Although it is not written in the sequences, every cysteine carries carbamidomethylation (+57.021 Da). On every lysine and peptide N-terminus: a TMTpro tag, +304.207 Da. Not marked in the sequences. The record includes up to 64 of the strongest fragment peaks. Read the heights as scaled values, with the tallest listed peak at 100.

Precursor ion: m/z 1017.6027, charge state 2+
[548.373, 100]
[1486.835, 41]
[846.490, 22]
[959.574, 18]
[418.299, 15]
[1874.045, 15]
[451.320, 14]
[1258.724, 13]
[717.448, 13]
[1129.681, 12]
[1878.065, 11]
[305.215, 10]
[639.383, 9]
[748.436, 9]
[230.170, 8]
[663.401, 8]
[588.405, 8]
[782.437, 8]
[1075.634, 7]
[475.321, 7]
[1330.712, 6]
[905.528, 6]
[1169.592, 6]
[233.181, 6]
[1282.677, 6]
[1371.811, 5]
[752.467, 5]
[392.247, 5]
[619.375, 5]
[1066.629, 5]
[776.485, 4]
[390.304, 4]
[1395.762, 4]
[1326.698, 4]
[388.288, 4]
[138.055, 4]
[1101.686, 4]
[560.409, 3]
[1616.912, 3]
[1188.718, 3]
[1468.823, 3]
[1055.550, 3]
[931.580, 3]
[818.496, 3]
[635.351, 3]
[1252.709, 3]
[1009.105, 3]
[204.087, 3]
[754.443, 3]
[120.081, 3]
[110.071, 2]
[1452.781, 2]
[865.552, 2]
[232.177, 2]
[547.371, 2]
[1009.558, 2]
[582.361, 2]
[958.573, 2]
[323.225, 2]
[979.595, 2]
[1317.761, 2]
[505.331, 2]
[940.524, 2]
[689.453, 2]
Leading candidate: LGLEELGIELDPK
Certainty: very high
Modified residues: only the fixed ones; Elemental formula: C80[13C]14H158N16[15N]4O28; Calculated mass: 2033.1906 Da; Precursor error: +0.1 ppm; Intensity explained: 67%; Backbone bonds with an ion: 11 of 12; Protein: Dihydrolipoyl dehydrogenase, mitochondrial (Dld, Q6P6R2); Protein positions: 322-334; Species: Rattus norvegicus; Peptide ends: one end was not made by the enzyme; Order taken from the database: G7-I8
Ion assignments:
[548.373, 100] y2
[1486.835, 41] b11
[846.490, 22] b5
[959.574, 18] b6
[418.299, 15] b1
[1874.045, 15] ?
[451.320, 14] y1
[1258.724, 13] b9
[717.448, 13] b4
[1129.681, 12] b8
[1878.065, 11] ?
[305.215, 10] intact tag
[639.383, 9] ?
[748.436, 9] ?
[230.170, 8] ?
[663.401, 8] y3
[588.405, 8] b3
[782.437, 8] ?
[1075.634, 7] y7
[475.321, 7] b2
[1330.712, 6] ?
[905.528, 6] y5
[1169.592, 6] ?
[233.181, 6] ?
[1282.677, 6] ?
[1371.811, 5] b10
[752.467, 5] ?
[392.247, 5] ?
[619.375, 5] ?
[1066.629, 5] ?
[776.485, 4] y4
[390.304, 4] a1
[1395.762, 4] ?
[1326.698, 4] ?
[388.288, 4] ?
[138.055, 4] ?
[1101.686, 4] a8
[560.409, 3] a3
[1616.912, 3] y12
[1188.718, 3] y8
[1468.823, 3] b11-H2O
[1055.550, 3] ?
[931.580, 3] a6
[818.496, 3] a5
[635.351, 3] ?
[1252.709, 3] ?
[1009.105, 3] ?
[204.087, 3] ?
[754.443, 3] ?
[120.081, 3] ?
[110.071, 2] ?
[1452.781, 2] ?
[865.552, 2] ?
[232.177, 2] ?
[547.371, 2] ?
[1009.558, 2] ?
[582.361, 2] ?
[958.573, 2] ?
[323.225, 2] ?
[979.595, 2] ?
[1317.761, 2] y9
[505.331, 2] ?
[940.524, 2] ?
[689.453, 2] a4

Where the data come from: Sampled organism(s): Rattus norvegicus. Conditions of this sample: material: hippocampus; time: aged (70 weeks old at start); tmt mix: ethanol gavage and water gavage rats; fraction: 3. Digestion: trypsin. Which instrument? Q Exactive HF.